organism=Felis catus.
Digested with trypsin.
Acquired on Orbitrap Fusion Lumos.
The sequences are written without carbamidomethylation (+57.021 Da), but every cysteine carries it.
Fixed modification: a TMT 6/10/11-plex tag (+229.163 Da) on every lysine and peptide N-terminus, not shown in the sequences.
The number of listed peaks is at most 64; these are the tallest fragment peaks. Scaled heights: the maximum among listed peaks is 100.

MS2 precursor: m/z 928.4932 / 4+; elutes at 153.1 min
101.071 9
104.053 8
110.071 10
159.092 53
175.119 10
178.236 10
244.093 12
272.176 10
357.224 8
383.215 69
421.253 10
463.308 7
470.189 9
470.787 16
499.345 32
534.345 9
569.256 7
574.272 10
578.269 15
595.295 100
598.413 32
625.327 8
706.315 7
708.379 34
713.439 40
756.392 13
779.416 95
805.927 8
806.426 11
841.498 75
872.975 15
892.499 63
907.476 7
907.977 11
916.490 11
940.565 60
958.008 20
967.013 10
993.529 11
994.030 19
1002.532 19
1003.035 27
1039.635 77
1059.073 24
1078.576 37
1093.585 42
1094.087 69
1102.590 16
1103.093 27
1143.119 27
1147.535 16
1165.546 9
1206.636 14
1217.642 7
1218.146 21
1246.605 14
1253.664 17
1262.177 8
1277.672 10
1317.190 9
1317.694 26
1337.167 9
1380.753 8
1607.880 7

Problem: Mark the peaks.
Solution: y1+ at 175.119, y3+ at 383.215, y5+ at 595.295, y6+ at 708.379, y7+ at 779.416, y8+ at 892.499, y9+ at 1078.576, y10+ at 1206.636, y11+ at 1277.672, b3+ at 499.345, b4+ at 598.413, b5+ at 713.439, b6+ at 841.498, b7+ at 940.565, b8+ at 1039.635, b11+ at 1380.753, b13+ at 1607.880, b14++ at 872.975, b15++ at 916.490, b16++ at 967.013, b17++ at 1002.532, b18++ at 1059.073, b19++ at 1102.590, b21++ at 1217.642, b23++ at 1317.190, y5-NH3+ at 578.269, b15-NH3++ at 907.977, b16-H2O++ at 958.008, b17-H2O++ at 993.529, b19-H2O++ at 1093.585, b19-NH3++ at 1094.087, b20-H2O++ at 1143.119, int DQ at 244.093, int PEDQ at 470.189, int PEDQV at 569.256, int PEDQVH at 706.315, immonium Q at 101.071, immonium M at 104.053, immonium H at 110.071, immonium W at 159.092, b17-H2O++ M+1 at 994.030, b17++ M+1 at 1003.035, b19++ M+1 at 1103.093, b21++ M+1 at 1218.146, b23++ M+1 at 1317.694

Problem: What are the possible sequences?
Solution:
#1 VGIVDQVVPEDQVHSTALSVMAQWLAIPDHAR, probability 0.99

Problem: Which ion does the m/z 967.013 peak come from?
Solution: m/z 967.013 is labelled b16++, which refers to the first 16 residues (VGIVDQVVPEDQVHST), charge 2+.